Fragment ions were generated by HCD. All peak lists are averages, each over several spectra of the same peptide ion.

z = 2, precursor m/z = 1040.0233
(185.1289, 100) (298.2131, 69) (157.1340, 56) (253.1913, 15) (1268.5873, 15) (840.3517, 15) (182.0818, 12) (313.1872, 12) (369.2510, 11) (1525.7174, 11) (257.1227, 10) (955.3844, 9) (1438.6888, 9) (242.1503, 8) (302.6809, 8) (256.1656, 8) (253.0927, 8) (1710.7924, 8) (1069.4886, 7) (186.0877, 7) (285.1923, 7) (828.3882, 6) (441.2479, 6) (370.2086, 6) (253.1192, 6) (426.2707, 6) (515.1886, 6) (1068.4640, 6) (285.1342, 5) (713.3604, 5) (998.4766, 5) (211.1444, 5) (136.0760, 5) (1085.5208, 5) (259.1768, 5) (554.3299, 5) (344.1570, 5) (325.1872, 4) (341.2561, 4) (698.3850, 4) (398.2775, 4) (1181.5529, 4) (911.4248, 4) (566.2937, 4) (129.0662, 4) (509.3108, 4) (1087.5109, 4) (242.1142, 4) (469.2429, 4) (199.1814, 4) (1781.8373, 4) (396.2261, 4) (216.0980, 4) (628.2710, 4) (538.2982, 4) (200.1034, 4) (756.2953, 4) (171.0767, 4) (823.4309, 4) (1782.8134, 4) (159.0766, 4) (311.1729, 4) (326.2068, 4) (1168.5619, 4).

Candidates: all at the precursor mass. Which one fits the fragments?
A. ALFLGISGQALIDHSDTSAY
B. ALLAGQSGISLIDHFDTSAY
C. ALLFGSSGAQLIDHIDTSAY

B, which is ALLAGQSGISLIDHFDTSAY.

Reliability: 0.99
Assignments: 185.1289 = b(2), 298.2131 = b(3), 157.1340 = a(2), 1268.5873 = y(11), 840.3517 = y(7), 182.0818 = y(1), 369.2510 = b(4), 1525.7174 = y(14), 257.1227 = int(AGQ), 955.3844 = y(8), 1438.6888 = y(13), 242.1503 = int(LAG), 253.0927 = int(DH), 1710.7924 = y(16), 186.0877 = int(GQ), 370.2086 = int(LAGQ), 253.1192 = y(2), 426.2707 = b(5), 515.1886 = int(DHFD), 1068.4640 = y(9), 285.1342 = int(HF), 136.0760 = Imm-Y, 554.3299 = b(6), 344.1570 = int(AGQS), 341.2561 = a(4), 698.3850 = b(8), 398.2775 = a(5), 1181.5529 = y(10), 129.0662 = int(AG), 1781.8373 = y(17), 216.0980 = int(QS), 1782.8134 = y(17) M+1, 159.0766 = int(SA)